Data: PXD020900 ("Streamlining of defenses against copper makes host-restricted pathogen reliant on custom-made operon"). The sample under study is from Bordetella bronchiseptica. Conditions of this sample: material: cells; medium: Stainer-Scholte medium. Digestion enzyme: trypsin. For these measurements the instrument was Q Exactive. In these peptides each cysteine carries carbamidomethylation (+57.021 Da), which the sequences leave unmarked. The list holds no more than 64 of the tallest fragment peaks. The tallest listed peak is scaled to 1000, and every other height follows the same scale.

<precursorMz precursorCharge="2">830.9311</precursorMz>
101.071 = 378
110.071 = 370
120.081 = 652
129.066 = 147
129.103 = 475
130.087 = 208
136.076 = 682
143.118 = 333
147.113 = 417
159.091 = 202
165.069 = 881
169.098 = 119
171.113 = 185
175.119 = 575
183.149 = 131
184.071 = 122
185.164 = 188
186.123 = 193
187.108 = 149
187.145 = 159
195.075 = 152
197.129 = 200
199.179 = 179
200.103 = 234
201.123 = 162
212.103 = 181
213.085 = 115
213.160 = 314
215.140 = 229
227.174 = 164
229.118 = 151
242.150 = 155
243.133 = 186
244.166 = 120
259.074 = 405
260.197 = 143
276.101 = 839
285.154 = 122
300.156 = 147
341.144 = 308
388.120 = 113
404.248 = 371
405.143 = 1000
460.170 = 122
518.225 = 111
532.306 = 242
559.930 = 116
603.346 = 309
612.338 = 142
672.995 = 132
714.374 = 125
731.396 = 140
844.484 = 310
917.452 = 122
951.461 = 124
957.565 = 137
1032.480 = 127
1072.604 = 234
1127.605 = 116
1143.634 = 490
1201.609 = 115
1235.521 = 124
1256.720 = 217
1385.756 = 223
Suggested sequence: M[Oxidation]QEIADILQAQGSLK (high)
Calculated monoisotopic mass: 1659.8502 Da
Mass error: -1.5 ppm
Taxon: Bordetella bronchiseptica
Observed mass: 1659.848 Da
Stretches of unproven order: M1-Q2, G12-S13
Peak assignments: [(147.113, "y1"), (260.197, "y2"), (404.248, "y4"), (532.306, "y5"), (603.346, "y6"), (731.396, "y7"), (844.484, "y8"), (957.565, "y9"), (1072.604, "y10"), (1143.634, "y11"), (1256.720, "y12"), (1385.756, "y13"), (276.101, "b2"), (405.143, "b3"), (518.225, "b4"), (129.103, "y1-H2O"), (130.087, "y1-NH3"), (714.374, "y7-NH3"), (212.103, "b2-CH4SO"), (259.074, "b2-NH3"), (341.144, "b3-CH4SO"), (388.120, "b3-NH3"), (300.156, "internal IAD"), (101.071, "Imm-Q")]